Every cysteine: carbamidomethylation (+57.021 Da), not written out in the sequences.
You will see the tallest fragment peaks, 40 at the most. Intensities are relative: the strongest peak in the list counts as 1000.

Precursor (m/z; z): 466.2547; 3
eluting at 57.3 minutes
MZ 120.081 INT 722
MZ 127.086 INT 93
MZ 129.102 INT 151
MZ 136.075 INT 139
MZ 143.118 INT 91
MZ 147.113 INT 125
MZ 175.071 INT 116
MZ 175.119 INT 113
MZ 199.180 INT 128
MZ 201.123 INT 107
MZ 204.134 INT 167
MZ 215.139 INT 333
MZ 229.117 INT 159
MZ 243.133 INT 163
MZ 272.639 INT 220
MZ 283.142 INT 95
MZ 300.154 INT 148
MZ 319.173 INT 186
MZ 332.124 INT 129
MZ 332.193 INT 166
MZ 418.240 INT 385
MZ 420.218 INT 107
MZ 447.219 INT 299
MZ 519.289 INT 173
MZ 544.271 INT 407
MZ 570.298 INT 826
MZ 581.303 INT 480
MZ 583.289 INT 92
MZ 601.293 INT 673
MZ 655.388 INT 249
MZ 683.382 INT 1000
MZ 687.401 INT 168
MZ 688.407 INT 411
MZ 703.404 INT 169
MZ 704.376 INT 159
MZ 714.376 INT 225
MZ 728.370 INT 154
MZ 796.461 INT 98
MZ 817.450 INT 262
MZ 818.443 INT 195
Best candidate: RGEAVGLLGPN[+0.9840]GAGK
Match probability: 0.98
Other possibilities: none found
Elemental formula: C59H101N19O20; Mass error: -3.4 ppm; Explained intensity: 53%; Bonds covered: 8 of 14; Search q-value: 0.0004; Order not shown by the fragments: R1-G6, G12-A13
Assigned peaks: y1-H2O (129.10), y1 (147.11), y2 (204.13), y6(2+) (272.64), int. EAV (300.15), y4 (332.19), b9-H2O(2+) (418.24), y5 (447.22), y12-NH3(2+) (519.29), y6 (544.27), b6 (570.30), y7 (601.29), a7 (655.39), b7 (683.38), y8 (714.38), b8 (796.46)

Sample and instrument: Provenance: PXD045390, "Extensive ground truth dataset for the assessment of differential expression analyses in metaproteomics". A ground-truth metaproteomics dataset built to benchmark statistical methods for differential protein abundance. Six microbes were grown in biological quadruplicate under one or two conditions (temperature, light, medium, or closely related strains) and their peptides were mixed at defined ratios into three background matrices (mouse feces, sterile corn root, gnotobiotic mouse feces), giving 13 mixes of different complexity in quadruplicate; pure cultures were also measured. The digest was prepared with trypsin. How were the spectra acquired? On Orbitrap Exploris 480, using HCD.